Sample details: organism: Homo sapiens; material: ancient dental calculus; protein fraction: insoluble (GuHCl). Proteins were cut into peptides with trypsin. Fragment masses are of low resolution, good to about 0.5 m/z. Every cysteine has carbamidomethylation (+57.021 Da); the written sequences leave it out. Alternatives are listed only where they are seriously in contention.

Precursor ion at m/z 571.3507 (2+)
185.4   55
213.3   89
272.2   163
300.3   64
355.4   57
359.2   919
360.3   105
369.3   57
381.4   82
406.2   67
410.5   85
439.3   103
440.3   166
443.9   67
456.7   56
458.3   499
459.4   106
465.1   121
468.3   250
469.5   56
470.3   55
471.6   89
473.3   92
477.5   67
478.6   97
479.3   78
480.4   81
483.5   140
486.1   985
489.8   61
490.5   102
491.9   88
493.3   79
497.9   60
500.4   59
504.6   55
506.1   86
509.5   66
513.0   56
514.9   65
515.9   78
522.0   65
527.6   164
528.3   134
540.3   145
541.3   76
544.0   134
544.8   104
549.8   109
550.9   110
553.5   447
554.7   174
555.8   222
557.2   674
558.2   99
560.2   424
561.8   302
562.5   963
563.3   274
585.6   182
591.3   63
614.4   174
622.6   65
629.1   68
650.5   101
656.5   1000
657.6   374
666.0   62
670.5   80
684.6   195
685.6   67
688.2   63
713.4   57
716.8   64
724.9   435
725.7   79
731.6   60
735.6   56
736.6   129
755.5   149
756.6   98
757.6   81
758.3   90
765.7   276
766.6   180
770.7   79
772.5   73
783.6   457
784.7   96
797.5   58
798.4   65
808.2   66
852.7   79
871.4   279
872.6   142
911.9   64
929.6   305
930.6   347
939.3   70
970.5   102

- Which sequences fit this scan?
  VLSSVVVVSPR
Confidence: secure, 99%

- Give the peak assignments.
  y3 = 359.2; y4 = 458.3; y5 = 557.2; y6 = 656.5; y7 = 755.5; y9 = 929.6; b2 = 213.3; b3 = 300.3; b5 = 486.1; b6 = 585.6; b7 = 684.6; b8 = 783.6; y4-H2O = 440.3; y5-NH3 = 540.3; b4-H2O = 369.3; b5-H2O = 468.3; a2 = 185.4; y2 or a3 = 272.2; precursor-H2O²⁺ = 562.5; y3 isotope = 360.3; y4 isotope = 459.4; y5 isotope = 558.2; y6 isotope = 657.6; b7 isotope = 685.6; b8 isotope = 784.7

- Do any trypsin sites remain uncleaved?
  The peptide contains none.

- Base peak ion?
  m/z 656.5 is y6: the last 6 residues (VVVSPR), charge 1+.

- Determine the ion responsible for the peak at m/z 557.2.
  At m/z 557.2: y5, corresponding to the last 5 residues (VVSPR), charge 1+.

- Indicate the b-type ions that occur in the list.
  b2, b3, b5, b6, b7 and b8.